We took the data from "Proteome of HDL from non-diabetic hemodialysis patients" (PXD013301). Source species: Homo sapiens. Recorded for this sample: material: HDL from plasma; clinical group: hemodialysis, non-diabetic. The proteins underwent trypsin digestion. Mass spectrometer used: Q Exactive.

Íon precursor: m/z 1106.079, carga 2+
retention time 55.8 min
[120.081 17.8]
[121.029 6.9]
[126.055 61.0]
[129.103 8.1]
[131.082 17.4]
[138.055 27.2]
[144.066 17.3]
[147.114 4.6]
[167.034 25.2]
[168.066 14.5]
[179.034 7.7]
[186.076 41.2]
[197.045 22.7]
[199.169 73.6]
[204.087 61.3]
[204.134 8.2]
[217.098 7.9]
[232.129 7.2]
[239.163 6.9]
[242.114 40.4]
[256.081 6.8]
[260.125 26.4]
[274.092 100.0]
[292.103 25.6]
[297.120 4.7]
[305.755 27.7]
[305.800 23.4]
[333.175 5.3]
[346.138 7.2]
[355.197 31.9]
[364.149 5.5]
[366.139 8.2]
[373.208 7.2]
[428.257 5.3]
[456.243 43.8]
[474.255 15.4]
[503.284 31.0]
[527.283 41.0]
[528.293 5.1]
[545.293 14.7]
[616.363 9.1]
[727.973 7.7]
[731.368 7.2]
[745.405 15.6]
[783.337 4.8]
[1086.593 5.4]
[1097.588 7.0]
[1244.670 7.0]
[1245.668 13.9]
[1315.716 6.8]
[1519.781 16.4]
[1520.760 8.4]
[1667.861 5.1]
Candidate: (+57.02)-TTLTAFGFASADLIEIGLEGK
Probability correct: 0.75
Annotated peaks:
[120.081 17.8] = imm(F)
[121.029 6.9] = unassigned
[126.055 61.0] = unassigned
[129.103 8.1] = y1-H2O
[131.082 17.4] = a1
[138.055 27.2] = unassigned
[144.066 17.3] = unassigned
[147.114 4.6] = y1
[167.034 25.2] = unassigned
[168.066 14.5] = unassigned
[179.034 7.7] = unassigned
[186.076 41.2] = unassigned
[197.045 22.7] = unassigned
[199.169 73.6] = unassigned
[204.087 61.3] = unassigned
[204.134 8.2] = y2
[217.098 7.9] = unassigned
[232.129 7.2] = a2
[239.163 6.9] = unassigned
[242.114 40.4] = b2-H2O
[256.081 6.8] = unassigned
[260.125 26.4] = b2
[274.092 100.0] = unassigned
[292.103 25.6] = unassigned
[297.120 4.7] = unassigned
[305.755 27.7] = unassigned
[305.800 23.4] = unassigned
[333.175 5.3] = y3
[346.138 7.2] = unassigned
[355.197 31.9] = b3-H2O
[364.149 5.5] = unassigned
[366.139 8.2] = unassigned
[373.208 7.2] = b3
[428.257 5.3] = y4-H2O
[456.243 43.8] = b4-H2O
[474.255 15.4] = b4
[503.284 31.0] = y5
[527.283 41.0] = b5-H2O
[528.293 5.1] = unassigned
[545.293 14.7] = b5
[616.363 9.1] = y6
[727.973 7.7] = unassigned
[731.368 7.2] = b7-H2O
[745.405 15.6] = y7
[783.337 4.8] = unassigned
[1086.593 5.4] = y10
[1097.588 7.0] = precursor-NH3^2
[1244.670 7.0] = y12
[1245.668 13.9] = unassigned
[1315.716 6.8] = y13
[1519.781 16.4] = y15
[1520.760 8.4] = unassigned
[1667.861 5.1] = unassigned